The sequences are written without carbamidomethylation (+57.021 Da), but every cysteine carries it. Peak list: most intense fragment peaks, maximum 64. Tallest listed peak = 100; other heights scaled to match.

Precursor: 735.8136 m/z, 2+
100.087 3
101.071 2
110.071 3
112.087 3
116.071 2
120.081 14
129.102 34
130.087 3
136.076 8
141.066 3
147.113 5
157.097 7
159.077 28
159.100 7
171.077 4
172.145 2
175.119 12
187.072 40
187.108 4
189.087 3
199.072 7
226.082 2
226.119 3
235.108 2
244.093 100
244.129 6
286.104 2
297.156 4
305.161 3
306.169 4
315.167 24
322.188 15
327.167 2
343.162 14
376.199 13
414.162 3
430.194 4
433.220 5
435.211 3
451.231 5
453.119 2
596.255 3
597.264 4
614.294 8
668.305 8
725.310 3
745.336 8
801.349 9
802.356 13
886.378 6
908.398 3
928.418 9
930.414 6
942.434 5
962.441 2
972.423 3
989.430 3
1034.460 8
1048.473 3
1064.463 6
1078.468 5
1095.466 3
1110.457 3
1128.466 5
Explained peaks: none
Putative peptide: no confident match
Measured neutral mass: 1469.613 Da

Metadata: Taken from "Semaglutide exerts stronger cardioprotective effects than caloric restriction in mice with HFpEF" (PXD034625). The sample analysed here came from Mus musculus. Sample details: material: blood plasma. The protein sample was treated with trypsin for digestion. Fragmentation by HCD.